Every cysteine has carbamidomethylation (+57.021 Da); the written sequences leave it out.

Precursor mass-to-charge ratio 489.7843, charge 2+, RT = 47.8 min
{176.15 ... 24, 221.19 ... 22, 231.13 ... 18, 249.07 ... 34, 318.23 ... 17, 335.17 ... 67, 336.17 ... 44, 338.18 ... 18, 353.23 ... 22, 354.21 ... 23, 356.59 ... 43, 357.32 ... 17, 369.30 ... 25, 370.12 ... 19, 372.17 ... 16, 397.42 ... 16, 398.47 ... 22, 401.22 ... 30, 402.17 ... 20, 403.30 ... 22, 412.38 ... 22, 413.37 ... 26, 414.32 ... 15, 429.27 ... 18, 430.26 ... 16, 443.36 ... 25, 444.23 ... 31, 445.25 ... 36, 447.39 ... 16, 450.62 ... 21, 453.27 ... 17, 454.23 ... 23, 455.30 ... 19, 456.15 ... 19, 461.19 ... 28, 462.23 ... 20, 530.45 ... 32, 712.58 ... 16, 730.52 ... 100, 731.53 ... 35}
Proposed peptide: FTSIELIR (confidence 0.95)
Calculated mass: 977.5546 Da
Mass error: -0.5 ppm
Share of listed intensity explained: 27%
Cleavages seen: 3 of 7
Source protein: PCI domain-containing protein (TCDM_05619, V5BDS8)
Residues: 569-576
Taxon: Trypanosoma cruzi
Precursor neutral mass: 977.554 Da
Labelled peaks:
ion	m/z
y3+	401.22
y4+	530.45
y6+	730.52
b2+	249.07
b2-H2O+	231.13
b3-H2O+	318.23
a2+	221.19
y6+ M+1	731.53

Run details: Organism of origin: Trypanosoma cruzi Dm28c. The sample: strain: Dm28c; genotype: wild type. The digesting enzyme was trypsin. The experiment used LTQ Orbitrap XL ETD as its mass spectrometer. Fragment tolerance: 0.5 m/z.